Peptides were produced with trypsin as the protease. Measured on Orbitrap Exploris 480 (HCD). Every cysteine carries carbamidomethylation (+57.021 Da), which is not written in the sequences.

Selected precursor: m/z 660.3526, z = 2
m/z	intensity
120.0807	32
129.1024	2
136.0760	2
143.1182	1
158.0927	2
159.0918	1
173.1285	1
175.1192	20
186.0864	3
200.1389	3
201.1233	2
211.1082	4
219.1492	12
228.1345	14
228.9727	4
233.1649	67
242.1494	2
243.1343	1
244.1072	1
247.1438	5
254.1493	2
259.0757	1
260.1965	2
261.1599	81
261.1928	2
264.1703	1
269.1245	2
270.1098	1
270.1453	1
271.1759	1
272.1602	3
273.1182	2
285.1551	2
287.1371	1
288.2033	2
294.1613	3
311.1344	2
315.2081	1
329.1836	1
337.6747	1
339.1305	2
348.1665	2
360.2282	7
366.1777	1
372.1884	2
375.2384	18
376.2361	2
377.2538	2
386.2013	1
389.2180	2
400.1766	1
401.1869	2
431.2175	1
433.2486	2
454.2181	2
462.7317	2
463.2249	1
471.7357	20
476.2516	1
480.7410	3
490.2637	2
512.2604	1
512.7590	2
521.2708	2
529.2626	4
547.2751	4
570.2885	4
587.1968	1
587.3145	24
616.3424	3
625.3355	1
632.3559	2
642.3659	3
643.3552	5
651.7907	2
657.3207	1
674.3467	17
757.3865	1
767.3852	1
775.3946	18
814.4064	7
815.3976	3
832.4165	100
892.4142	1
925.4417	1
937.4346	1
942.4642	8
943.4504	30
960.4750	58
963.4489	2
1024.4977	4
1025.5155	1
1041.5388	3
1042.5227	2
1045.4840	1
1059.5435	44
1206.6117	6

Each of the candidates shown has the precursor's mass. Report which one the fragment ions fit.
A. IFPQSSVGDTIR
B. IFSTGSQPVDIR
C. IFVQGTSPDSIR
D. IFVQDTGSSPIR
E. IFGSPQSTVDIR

C, IFVQGTSPDSIR.

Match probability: 0.99
Fragment assignments: 120.0807 = imm(F), 158.0927 = y1-NH3, 173.1285 = int SI-CO, 175.1192 = y1, 186.0864 = int QG, 200.1389 = int VQ-CO, 201.1233 = int SI, 219.1492 = int FV-CO, 228.1345 = int VQ, 233.1649 = a2, 247.1438 = int FV, 261.1599 = b2, 269.1245 = int QGT-H2O, 271.1759 = y2-NH3, 285.1551 = int VQG, 287.1371 = int QGT, 288.2033 = y2, 337.6747 = y6++, 360.2282 = b3, 375.2384 = y3, 386.2013 = int VQGT, 471.7357 = y9-H2O++, 480.7410 = y9++, 490.2637 = y4, 521.2708 = y10-H2O++, 570.2885 = y5-NH3, 587.3145 = y5, 657.3207 = y6-NH3, 674.3467 = y6, 757.3865 = y7-H2O, 775.3946 = y7, 814.4064 = y8-H2O, 815.3976 = y8-NH3, 832.4165 = y8, 942.4642 = y9-H2O, 943.4504 = y9-NH3, 960.4750 = y9, 1041.5388 = y10-H2O, 1042.5227 = y10-NH3, 1059.5435 = y10, 1206.6117 = y11